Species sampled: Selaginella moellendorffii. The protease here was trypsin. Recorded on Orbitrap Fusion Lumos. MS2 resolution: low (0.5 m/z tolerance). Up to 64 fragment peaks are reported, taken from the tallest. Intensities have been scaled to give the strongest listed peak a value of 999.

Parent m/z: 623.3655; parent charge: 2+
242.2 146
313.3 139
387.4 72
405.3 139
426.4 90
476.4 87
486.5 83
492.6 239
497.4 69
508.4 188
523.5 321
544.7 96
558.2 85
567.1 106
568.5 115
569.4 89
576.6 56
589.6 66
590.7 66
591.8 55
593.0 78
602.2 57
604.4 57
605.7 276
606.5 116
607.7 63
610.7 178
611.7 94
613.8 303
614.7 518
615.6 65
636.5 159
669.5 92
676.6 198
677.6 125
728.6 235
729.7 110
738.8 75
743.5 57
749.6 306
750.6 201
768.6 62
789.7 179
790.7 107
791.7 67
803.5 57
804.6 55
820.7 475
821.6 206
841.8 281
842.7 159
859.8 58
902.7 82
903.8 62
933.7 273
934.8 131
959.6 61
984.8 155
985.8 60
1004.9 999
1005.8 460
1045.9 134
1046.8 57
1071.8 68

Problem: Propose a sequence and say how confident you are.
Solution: {"LQALAIQFVDK": "confident"}

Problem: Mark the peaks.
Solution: [(242.2, "b2"), (313.3, "b3"), (426.4, "b4"), (497.4, "b5"), (508.4, "y4"), (567.1, "y10²⁺"), (614.7, "parent-H2O²⁺"), (636.5, "y5"), (738.8, "b7"), (749.6, "y6"), (820.7, "y7"), (821.6, "y7 M+1"), (933.7, "y8"), (934.8, "y8 M+1"), (984.8, "b9"), (985.8, "b9 M+1"), (1004.9, "y9"), (1005.8, "y9 M+1"), (1071.8, "a10")]

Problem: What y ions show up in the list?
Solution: y4, y5, y6, y7, y8, y9 and y10.

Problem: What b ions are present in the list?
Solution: b2, b3, b4, b5, b7 and b9.

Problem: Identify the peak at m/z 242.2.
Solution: That peak, m/z 242.2, is b2: the first 2 residues (LQ), charge 1+.

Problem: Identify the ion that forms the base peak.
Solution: The peak at m/z 1004.9 comes from y9, that is, the last 9 residues (ALAIQFVDK), charge 1+.